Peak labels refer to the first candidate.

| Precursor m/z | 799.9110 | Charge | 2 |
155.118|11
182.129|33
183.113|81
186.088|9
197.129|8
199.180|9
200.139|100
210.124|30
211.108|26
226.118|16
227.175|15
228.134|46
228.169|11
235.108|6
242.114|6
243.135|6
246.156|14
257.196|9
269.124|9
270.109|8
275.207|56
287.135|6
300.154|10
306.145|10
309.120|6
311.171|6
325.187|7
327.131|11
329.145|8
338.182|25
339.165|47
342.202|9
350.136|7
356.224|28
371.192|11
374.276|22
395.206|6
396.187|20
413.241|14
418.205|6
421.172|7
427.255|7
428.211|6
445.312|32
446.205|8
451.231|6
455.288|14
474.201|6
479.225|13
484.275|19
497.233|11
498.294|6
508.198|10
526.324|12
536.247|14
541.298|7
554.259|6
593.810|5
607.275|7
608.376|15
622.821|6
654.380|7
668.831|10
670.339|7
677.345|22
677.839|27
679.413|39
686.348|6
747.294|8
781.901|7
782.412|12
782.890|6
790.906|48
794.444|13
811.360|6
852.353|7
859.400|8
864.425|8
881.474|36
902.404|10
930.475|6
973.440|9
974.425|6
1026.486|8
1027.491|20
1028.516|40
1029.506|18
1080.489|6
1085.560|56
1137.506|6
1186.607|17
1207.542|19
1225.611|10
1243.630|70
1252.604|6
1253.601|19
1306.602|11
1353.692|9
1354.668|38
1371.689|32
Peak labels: 275.207 = y2 | 374.276 = y3 | 445.312 = y4 | 608.376 = y5 | 679.413 = y6 | 794.444 = y7 | 881.474 = y8 | 1085.560 = y10 | 1186.607 = y11 | 593.810 = y11++ | 1243.630 = y12 | 1371.689 = y13 | 686.348 = y13++ | 228.134 = b2 | 257.196 = y2-H2O | 1225.611 = y12-H2O | 1354.668 = y13-NH3 | 677.345 = y13-H2O++ | 677.839 = y13-NH3++ | 210.124 = b2-H2O | 211.108 = b2-NH3 | 338.182 = b3-H2O | 339.165 = b3-NH3 | 395.206 = b4-H2O | 396.187 = b4-NH3 | 497.233 = b5-NH3 | 554.259 = b6-NH3 | 902.404 = b9-H2O | 973.440 = b10-H2O | 974.425 = b10-NH3 | 1207.542 = b12-H2O | 1306.602 = b13-H2O | 200.139 = a2 | 790.906 = p-H2O++ | 186.088 = internal-QG | 228.169 = internal-VK | 235.108 = internal-FS | 269.124 = internal-QGT-H2O | 287.135 = internal-QGT | 306.145 = internal-TGF | 350.136 = internal-FSD | 421.172 = internal-FSDA
Hits: {"QVQGTGFSDAYAVKK": 0.99}
Modifications: none
Molecular formula: C71H111N19O23
Error: -1.6 ppm
Share of listed intensity explained: 59%
Backbone bonds with an ion: 11 of 14
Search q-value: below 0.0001
Organism: Ruegeria pomeroyi
Neutral mass: 1597.807 Da
Order not shown by the fragments: Q1-V2, G6-F7

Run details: Species listed for the study: Alteromonas macleodii and Ruegeria pomeroyi DSS-3. Recorded for this sample: strain: DSS-3; material: cells; medium: acetate. Enzyme: trypsin. Acquired on Orbitrap Fusion.